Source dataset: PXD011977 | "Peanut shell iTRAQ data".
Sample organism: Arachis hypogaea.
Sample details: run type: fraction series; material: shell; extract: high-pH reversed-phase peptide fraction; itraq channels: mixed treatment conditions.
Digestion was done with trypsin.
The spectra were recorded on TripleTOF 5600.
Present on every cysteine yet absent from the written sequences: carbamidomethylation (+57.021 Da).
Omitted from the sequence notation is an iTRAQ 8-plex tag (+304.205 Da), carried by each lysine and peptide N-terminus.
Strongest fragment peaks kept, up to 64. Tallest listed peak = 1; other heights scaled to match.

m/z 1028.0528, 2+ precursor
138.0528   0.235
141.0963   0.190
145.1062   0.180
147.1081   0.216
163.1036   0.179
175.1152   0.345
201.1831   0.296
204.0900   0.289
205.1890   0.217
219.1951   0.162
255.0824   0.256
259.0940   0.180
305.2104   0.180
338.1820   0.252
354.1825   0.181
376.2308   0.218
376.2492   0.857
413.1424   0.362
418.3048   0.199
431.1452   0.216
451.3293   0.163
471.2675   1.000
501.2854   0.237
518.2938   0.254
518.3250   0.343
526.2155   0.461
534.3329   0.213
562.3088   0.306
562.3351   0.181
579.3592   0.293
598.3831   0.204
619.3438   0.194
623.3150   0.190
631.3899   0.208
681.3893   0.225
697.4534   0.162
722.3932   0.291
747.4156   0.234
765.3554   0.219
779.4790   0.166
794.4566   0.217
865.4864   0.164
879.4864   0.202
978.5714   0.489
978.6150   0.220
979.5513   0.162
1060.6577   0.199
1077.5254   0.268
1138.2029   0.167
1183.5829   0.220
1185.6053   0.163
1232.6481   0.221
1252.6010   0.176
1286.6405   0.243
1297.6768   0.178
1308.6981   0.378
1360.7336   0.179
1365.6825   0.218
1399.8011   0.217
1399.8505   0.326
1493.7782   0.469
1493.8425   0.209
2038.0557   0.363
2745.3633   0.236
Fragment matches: 305.2104 intact tag, 376.2492 b1, 501.2854 y4-NH3, 534.3329 a2, 562.3351 b2, 619.3438 b3, 631.3899 y5, 747.4156 b4, 794.4566 y6, 865.4864 y7, 978.5714 y8, 1077.5254 b7, 1308.6981 y11, 1493.7782 y13
Rank 1: AWGQSQDLAYLPVFR 99%
Modifications: only the fixed ones; Calculated monoisotopic mass: 2054.0892 Da; Intensity explained: 26%; Order taken from the database: S5-D7, L11-R15